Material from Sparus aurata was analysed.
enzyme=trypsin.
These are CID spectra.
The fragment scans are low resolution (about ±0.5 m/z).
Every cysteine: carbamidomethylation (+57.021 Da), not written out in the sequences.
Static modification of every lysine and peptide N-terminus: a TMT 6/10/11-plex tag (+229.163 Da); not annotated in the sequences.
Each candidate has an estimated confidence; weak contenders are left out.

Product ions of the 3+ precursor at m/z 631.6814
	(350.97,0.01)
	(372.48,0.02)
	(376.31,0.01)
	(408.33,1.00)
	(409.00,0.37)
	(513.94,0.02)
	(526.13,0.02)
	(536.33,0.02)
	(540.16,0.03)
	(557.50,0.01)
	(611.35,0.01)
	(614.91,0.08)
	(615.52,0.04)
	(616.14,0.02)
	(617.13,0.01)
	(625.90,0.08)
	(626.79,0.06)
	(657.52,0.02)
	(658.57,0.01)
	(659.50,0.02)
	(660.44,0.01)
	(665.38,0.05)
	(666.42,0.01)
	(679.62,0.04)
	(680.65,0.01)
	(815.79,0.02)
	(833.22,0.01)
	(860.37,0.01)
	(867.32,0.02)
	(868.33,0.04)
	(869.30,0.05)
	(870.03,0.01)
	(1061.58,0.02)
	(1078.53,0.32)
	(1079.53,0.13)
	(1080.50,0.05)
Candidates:
  KLDPNSDECK: confident
Mods: only the fixed ones | Theoretical neutral mass: 1892.0282 Da | Precursor error: -3.1 ppm | Matched intensity: 64% | Bond coverage: 3 of 9 | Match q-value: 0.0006 | Protein match: Eukaryotic translation elongation factor 1 gamma (EEF1G, A0A671VRW6) | Location: 413-422 | Protein's organism: Sparus aurata | Precursor neutral mass: 1892.022 Da | Stretches of unproven order: K1-D3, P4-D7, C9-K10
Fragment assignments: b3 2+ (408.33); b7 2+ (614.91); prec-H2O 3+ (625.90); y3 (665.38); y3 iso1 (666.42); b8 2+ (679.62); y7 (1078.53); y7 iso1 (1079.53)